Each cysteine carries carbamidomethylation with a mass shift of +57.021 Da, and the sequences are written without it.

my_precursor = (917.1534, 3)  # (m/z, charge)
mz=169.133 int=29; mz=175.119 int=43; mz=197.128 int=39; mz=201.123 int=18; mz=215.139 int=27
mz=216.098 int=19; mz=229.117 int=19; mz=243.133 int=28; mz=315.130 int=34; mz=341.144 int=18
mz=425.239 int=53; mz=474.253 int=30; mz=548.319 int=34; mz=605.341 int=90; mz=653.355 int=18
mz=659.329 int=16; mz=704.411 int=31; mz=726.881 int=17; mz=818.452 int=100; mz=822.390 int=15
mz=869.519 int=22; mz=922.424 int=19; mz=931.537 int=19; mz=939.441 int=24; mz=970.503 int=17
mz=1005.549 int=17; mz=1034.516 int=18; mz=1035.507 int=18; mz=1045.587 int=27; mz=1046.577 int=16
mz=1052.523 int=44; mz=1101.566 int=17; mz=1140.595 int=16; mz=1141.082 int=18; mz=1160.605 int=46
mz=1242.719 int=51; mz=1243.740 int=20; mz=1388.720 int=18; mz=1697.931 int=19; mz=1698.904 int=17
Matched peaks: y(1) +R at 175.119, y(4) +PYI at 548.319, y(5) +G at 605.341, y(6) +V at 704.411, y(7) +N at 818.452, y(8) +I at 931.537, y(9) +N at 1045.587, y(10) +D at 1160.605, y(12) +DI at 1388.720, y(15) +PVL at 1697.931, b(2) +EL at 243.133, b(9) at 939.441, b(10) +I at 1052.523, b(10)-H2O at 1034.516, b(10)-NH3 at 1035.507, a(2) at 215.139, int(PV-CO) at 169.133, int(PV) at 197.128, int(VT) at 201.123, int(TN) at 216.098, int(ID) at 229.117, int(PVLD) at 425.239, int(PVLDID) at 653.355
Best candidate: ELIDN[Ammonia-loss]GVTNIPVLDIDNINVGPYIR (speculative, 35%); else ELIDNGVTN[Ammonia-loss]IPVLDIDNINVGPYIR (speculative, 35%)

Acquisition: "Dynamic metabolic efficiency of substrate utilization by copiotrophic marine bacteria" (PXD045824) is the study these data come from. The study covers Alteromonas macleodii and Ruegeria pomeroyi DSS-3. Sample conditions: strain: DSS-3; material: cells; medium: glucose + acetate. Proteins were subjected to digestion with trypsin. Analysis was carried out on Orbitrap Fusion.